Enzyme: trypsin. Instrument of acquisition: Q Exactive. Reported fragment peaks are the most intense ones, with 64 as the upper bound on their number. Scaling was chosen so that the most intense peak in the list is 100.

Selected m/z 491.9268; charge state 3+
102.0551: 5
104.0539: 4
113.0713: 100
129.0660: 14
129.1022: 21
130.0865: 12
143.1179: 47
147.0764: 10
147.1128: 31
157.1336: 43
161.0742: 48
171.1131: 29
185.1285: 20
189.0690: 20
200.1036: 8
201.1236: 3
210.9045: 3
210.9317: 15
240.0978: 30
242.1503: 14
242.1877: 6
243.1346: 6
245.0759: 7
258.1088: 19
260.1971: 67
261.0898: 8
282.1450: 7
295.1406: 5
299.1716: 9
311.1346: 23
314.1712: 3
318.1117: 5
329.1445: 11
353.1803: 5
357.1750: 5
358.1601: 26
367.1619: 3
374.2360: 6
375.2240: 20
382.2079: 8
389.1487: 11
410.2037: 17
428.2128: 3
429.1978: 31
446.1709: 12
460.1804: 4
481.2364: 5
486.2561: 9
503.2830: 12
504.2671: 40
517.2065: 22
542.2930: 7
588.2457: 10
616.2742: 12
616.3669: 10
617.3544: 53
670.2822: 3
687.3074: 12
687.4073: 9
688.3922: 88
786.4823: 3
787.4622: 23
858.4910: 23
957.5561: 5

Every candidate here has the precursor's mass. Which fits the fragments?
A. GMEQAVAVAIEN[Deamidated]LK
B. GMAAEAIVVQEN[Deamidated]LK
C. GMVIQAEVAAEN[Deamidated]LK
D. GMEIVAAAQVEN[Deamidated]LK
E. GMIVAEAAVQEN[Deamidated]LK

Which one? A, GMEQAVAVAIEN[Deamidated]LK. For the b and y ions, the match counts are 15 for A, 6 for B, 5 for C, 6 for D and 5 for E.

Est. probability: 0.99
Explained peaks:
688.3922 y6
260.1971 y2
617.3544 y5
161.0742 a2
143.1179 int AV-CO
157.1336 int AI-CO
504.2671 y4
147.1128 y1
429.1978 int AIEN[Deamidated]
240.0978 int EQ-H2O
171.1131 int AV
358.1601 int IEN[Deamidated]
311.1346 int EQA-H2O
858.4910 y8
787.4622 y7
517.2065 b5
129.1022 y1-H2O
189.0690 b2
185.1285 int AI
375.2240 y3
258.1088 int EQ
242.1503 int AVA
616.2742 b6
687.3074 b7
130.0865 y1-NH3
446.1709 b4
389.1487 int MEQ
329.1445 int EQA
299.1716 int QAV
486.2561 precursor-NH3+++
261.0898 int ME
200.1036 int QA
245.0759 int EN[Deamidated]
242.1877 y2-H2O
243.1346 int IE
318.1117 b3
102.0551 immonium E
957.5561 y9
104.0539 immonium M
670.2822 b7-NH3
428.2128 int EQAV
314.1712 int AIE